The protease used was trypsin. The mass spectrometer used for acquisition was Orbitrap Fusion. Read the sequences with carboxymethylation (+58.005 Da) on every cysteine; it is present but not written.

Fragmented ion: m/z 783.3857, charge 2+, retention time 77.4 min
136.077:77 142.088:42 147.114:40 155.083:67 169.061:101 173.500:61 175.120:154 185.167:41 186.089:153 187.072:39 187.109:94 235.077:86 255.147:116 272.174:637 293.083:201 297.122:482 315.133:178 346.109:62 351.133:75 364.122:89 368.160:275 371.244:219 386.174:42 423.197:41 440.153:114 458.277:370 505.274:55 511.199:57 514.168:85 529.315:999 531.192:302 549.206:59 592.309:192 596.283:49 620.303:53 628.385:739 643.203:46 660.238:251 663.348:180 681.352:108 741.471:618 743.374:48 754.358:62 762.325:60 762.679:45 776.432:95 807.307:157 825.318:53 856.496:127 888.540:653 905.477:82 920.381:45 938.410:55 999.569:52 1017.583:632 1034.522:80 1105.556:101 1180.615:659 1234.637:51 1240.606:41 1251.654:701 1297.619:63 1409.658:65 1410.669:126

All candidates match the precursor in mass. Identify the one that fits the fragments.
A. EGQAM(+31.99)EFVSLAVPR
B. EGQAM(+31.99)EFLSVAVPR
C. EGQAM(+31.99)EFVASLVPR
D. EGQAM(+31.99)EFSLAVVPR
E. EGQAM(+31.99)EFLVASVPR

EGQAM(+31.99)EFLVASVPR, labeled E. Matched b and y ion counts: 13 for A, 15 for B, 13 for C, 13 for D and 17 for E.

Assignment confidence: 90%
Matched peaks: 169.06 is b2-H2O, 175.12 is y1, 186.09 is internal-GQ, 187.07 is b2, 187.11 is internal-SV, 235.08 is internal-AM(+31.99), 255.15 is y2-NH3, 272.17 is y2, 293.08 is internal-M(+31.99)E, 297.12 is b3-H2O, 315.13 is b3, 346.11 is internal-AM(+31.99)E-H2O, 364.12 is internal-AM(+31.99)E, 368.16 is b4-H2O, 371.24 is y3, 386.17 is b4, 440.15 is internal-M(+31.99)EF, 458.28 is y4, 529.32 is y5, 531.19 is b5-H2O, 549.21 is b5, 628.39 is y6, 660.24 is b6-H2O, 681.35 is y12-H2O++, 741.47 is y7, 807.31 is b7-H2O, 825.32 is b7, 888.54 is y8, 938.41 is b8, 999.57 is y9-H2O, 1017.58 is y9, 1180.62 is y10, 1234.64 is y11-NH3, 1251.65 is y11